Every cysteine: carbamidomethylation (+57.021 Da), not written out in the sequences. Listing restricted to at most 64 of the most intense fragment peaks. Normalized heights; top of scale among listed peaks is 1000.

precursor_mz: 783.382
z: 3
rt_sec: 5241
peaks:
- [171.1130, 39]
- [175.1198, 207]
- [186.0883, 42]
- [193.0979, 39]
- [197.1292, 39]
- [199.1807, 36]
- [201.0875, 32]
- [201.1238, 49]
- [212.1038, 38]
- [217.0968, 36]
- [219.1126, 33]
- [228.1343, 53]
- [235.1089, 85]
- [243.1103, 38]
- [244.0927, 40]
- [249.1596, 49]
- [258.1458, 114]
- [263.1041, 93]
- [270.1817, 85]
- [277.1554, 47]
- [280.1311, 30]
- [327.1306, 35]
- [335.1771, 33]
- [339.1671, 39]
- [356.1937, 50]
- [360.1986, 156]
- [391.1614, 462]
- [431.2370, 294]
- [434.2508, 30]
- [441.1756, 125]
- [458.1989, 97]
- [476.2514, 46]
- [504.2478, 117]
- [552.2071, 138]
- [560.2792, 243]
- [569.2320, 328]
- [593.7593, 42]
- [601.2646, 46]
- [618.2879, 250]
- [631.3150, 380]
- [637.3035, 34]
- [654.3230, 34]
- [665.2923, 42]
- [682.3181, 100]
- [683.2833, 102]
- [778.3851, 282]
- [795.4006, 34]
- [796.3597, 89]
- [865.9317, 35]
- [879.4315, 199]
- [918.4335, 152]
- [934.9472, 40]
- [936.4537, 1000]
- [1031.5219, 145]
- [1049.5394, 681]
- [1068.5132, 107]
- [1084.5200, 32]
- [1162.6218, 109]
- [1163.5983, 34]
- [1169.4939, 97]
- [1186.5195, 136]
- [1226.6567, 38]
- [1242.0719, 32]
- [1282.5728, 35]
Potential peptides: {"FDQINPNDNQIIGTFAEAGQR": "near certain, 99%"}
Calculated monoisotopic mass: 2347.1193 Da
Share of listed intensity explained: 78%
Bonds covered: 14 of 20
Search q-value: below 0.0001
Species: Paracoccus denitrificans
Observed mass: 2347.124 Da
Peaks accounted for:
y9	936.4537
y10	1049.5394
b3	391.1614
y6	631.3150
int(PNDNQ)	569.2320
y4	431.2370
y7	778.3851
b5	618.2879
y5	560.2792
y1	175.1198
y8	879.4315
y3	360.1986
y10-H2O	1031.5219
b10	1186.5195
int(NPND)	441.1756
b4	504.2478
y11	1162.6218
int(PNDNQI)	682.3181
b10-NH3	1169.4939
b2	263.1041
a2	235.1089
int(IN)	228.1343
int(QIN)	356.1937
b5-NH3	601.2646
a4	476.2514
int(GQ)	186.0883
int(DQ)	244.0927
int(IG)	171.1130
int(NP)	212.1038
int(NQ)	243.1103
y16++	865.9317
b11-NH3	1282.5728
int(PND)	327.1306
int(FA)	219.1126
int(AE)	201.0875

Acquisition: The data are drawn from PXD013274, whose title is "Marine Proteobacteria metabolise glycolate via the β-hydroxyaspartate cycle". Organism: Paracoccus denitrificans PD1222. The digestion used trypsin. Note that the instrument was Q Exactive.